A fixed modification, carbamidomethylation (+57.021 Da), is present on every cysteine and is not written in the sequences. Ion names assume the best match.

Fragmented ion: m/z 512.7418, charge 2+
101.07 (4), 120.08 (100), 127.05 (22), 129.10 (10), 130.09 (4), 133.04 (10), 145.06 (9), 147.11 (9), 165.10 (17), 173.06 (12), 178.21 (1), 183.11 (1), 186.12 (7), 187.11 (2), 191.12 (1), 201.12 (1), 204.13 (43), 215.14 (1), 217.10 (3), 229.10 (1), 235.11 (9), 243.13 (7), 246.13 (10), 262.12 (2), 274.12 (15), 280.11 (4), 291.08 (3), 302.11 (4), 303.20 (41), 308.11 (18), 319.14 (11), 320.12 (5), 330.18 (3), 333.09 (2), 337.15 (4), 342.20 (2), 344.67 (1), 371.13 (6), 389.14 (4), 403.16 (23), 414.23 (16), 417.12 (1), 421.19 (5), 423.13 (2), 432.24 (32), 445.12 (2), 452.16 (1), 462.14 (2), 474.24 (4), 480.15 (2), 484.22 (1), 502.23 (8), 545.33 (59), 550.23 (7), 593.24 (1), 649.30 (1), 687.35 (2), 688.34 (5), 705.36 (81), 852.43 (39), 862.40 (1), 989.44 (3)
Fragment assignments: y1 (147.11); y2 (204.13); y3 (303.20); y4 (432.24); y5 (545.33); y6 (705.36); y7 (852.43); b2 (173.06); b3 (320.12); b4 (480.15); b5 (593.24); y1-18 (129.10); y1-17 (130.09); y2-18 (186.12); y2-17 (187.11); y4-18 (414.23); y6-18 (687.35); y6-17 (688.34); y6-17^2 (344.67); b3-18 (302.11); b4-18 (462.14); a2 (145.06); a4 (452.16); int IE-28 (215.14); int IE (243.13); int CI-28 (246.13); int CI (274.12); int FC-28 (280.11); int FC (308.11); int IEV (342.20); int CIE (403.16); int FCI (421.19); int DFC (423.13); int CIEV (502.23); int FCIE (550.23); imm. F (120.08); imm. C(cam) (133.04)
Putative peptide: GDFCIEVGK
Match confidence: 99%
Modified residues: only the fixed ones | Precursor mass error: -0.5 ppm | Cleavages seen: 7 of 8 | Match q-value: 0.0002 | Measured neutral mass: 1023.469 Da | Order not fixed by the main ion series: G1-D2

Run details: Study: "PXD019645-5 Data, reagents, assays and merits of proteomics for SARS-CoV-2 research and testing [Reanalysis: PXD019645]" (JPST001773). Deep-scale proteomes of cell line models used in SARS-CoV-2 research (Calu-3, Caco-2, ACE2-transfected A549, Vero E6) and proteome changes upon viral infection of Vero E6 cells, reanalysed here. The peptides come from proteins digested with trypsin. Acquisition instrument: Orbitrap Fusion Lumos.